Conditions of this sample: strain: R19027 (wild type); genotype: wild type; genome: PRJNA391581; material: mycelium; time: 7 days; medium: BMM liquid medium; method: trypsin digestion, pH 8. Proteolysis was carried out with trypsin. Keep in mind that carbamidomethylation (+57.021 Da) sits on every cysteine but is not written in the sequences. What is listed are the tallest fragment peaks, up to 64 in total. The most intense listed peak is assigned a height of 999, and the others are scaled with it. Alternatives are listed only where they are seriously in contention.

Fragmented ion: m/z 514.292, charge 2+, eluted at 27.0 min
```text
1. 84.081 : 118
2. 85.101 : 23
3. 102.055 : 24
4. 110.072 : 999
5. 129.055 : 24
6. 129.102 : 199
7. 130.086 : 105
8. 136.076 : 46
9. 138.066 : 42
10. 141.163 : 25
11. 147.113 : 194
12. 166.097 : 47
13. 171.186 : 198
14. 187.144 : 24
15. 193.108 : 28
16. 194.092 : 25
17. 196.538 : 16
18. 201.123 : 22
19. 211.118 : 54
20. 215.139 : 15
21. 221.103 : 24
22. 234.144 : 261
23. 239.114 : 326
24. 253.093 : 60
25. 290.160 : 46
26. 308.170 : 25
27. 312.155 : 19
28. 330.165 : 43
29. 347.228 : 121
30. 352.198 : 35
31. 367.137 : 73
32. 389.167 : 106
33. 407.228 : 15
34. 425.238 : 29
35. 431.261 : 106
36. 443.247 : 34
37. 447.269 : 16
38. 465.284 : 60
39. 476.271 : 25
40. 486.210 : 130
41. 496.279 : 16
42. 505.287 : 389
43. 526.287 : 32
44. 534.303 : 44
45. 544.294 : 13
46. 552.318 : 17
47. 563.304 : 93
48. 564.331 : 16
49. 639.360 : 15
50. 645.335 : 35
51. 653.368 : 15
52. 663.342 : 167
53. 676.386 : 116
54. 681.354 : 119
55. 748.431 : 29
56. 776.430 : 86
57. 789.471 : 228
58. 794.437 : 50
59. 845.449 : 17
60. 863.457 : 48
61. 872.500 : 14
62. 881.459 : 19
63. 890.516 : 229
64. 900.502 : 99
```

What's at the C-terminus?
The residue is lysine (K).

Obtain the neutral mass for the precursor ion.
Applying (m/z − 1.00728) × 2 yields 1026.569 Da.

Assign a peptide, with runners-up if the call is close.
* HTLLSELSK (confidence 0.99)

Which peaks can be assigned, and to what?
  84.081 immonium K-NH3
  102.055 immonium E
  110.072 immonium H
  129.102 y1-H2O
  130.086 y1-NH3
  147.113 y1
  187.144 internal-TL-CO
  201.123 internal-LS
  211.118 a2
  215.139 internal-TL
  221.103 b2-H2O
  234.144 y2
  239.114 b2
  312.155 internal-LSE-H2O
  330.165 internal-LSE
  347.228 y3
  352.198 b3
  443.247 internal-LLSE
  447.269 b4-H2O
  465.284 b4
  476.271 y4
  505.287 parent-H2O++
  534.303 b5-H2O
  552.318 b5
  563.304 y5
  663.342 b6-H2O
  676.386 y6
  681.354 b6
  776.430 b7-H2O
  789.471 y7
  794.437 b7
  863.457 b8-H2O
  872.500 y8-H2O
  890.516 y8

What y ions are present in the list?
y1, y2, y3, y4, y5, y6, y7 and y8.

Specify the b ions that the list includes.
b2, b3, b4, b5, b6 and b7.